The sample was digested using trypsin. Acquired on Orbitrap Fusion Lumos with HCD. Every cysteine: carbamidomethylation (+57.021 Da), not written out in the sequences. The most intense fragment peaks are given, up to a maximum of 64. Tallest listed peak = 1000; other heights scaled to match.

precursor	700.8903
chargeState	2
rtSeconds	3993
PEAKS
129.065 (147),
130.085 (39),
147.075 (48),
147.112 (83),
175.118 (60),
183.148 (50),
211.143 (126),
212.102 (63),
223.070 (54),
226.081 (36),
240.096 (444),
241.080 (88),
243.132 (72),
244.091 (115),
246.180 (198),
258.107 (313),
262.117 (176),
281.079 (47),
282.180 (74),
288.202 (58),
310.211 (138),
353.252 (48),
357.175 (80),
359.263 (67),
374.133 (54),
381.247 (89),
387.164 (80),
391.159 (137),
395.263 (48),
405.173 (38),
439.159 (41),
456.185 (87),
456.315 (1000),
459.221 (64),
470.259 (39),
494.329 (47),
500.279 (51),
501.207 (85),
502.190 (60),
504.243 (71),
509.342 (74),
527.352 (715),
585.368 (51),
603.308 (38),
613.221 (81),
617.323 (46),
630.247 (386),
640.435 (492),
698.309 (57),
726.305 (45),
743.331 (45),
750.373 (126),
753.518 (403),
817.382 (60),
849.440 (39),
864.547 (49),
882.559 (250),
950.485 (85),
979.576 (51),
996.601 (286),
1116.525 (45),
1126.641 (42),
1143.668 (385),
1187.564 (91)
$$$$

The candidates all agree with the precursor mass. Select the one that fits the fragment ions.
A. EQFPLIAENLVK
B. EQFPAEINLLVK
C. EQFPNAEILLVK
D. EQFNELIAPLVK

Candidate D. Matched b and y ions by option: 7 for A, 7 for B, 7 for C and 12 for D.

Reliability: 99%
What each peak is: 456.315 -> y4+, 527.352 -> y5+, 640.435 -> y6+, 240.096 -> b2-H2O+, 753.518 -> y7+, 630.247 -> b5-H2O+, 1143.668 -> y10+, 258.107 -> b2+, 996.601 -> y9+, 882.559 -> y8+, 246.180 -> y2+, 262.117 -> int(FN), 310.211 -> int(PLV), 391.159 -> int(FNE), 211.143 -> int(PL), 244.091 -> int(NE), 381.247 -> int(APLV), 241.080 -> b2-NH3+, 501.207 -> b4-H2O+, 147.112 -> y1+, 357.175 -> int(NEL), 387.164 -> b3-H2O+, 282.180 -> int(IAP), 243.132 -> int(EL), 504.243 -> int(FNEL), 359.263 -> y3+, 502.190 -> b4-NH3+, 979.576 -> y9-NH3+, 183.148 -> int(PL-CO), 864.547 -> y8-H2O+, 395.263 -> int(LIAP), 743.331 -> b6-H2O+, 1126.641 -> y10-NH3+, 130.085 -> y1-NH3+, 470.259 -> int(NELI), 405.173 -> b3+, 226.081 -> int(NE-H2O)